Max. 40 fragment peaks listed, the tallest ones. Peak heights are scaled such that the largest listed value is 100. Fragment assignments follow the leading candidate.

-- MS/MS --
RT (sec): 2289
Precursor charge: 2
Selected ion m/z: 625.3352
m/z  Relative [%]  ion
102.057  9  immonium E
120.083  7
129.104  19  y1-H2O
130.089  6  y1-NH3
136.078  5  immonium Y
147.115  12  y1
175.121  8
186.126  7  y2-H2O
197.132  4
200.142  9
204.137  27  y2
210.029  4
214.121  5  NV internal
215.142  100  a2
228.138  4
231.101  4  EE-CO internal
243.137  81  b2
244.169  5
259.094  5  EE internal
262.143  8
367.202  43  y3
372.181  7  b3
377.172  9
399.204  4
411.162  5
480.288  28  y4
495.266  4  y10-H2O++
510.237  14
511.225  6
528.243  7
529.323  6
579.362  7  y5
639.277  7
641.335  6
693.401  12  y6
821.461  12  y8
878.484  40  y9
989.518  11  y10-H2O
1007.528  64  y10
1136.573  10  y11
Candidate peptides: {"LEEGGANVIYGK": "near certain"}
Mods: none; Elemental formula: C55H88N14O19; Precursor error: +16.7 ppm; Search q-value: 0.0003; Observed mass: 1248.656 Da

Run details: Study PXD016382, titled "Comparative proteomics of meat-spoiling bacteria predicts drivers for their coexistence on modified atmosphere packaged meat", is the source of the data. Recorded for this sample: material: bacterial cells; medium: meat simulation medium; time: exponential growth phase. Proteolysis was carried out with trypsin. Fragmentation: HCD; instrument: Q Exactive HF-X.